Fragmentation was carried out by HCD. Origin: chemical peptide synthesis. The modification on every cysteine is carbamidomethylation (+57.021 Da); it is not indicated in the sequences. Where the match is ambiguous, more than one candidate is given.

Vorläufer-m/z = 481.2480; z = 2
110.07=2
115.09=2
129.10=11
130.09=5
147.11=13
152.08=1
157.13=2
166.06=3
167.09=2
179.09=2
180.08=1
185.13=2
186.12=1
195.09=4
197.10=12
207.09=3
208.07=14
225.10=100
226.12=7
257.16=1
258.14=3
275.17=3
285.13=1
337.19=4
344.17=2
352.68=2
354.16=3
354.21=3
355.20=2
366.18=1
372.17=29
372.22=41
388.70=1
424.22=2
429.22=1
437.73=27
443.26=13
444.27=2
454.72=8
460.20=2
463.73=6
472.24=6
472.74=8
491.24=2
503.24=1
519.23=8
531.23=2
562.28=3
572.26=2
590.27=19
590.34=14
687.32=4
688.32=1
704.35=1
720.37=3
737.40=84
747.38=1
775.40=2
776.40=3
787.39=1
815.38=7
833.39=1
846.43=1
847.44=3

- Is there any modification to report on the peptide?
  No reportable modification.

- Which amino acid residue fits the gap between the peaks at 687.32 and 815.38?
  Measured gap 128.06 versus residue mass 128.06: a match to glutamine (Q).

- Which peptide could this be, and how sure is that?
  * SHFFAPQK (prob. 0.99)

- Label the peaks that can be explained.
  imm H (110.07); y1-H2O (129.10); y1-NH3 (130.09); y1 (147.11); a2 (197.10); b2-H2O (207.09); b2 (225.10); internal PQ (226.12); y2-H2O (257.16); y2-NH3 (258.14); y2 (275.17); internal HF (285.13); b6²⁺ (344.17); b3-H2O (354.16); y3-H2O (354.21); y3-NH3 (355.20); internal FFA (366.18); b3 (372.17); y3 (372.22); y7-NH3²⁺ (429.22); y7²⁺ (437.73); y4 (443.26); prec-H2O²⁺ (472.24); prec-NH3²⁺ (472.74); a4 (491.24); internal HFFA (503.24); b4 (519.23); a5 (562.28); b5-H2O (572.26); b5 (590.27); b6 (687.32); y6-NH3 (720.37); y6 (737.40); a7 (787.39); b7 (815.38)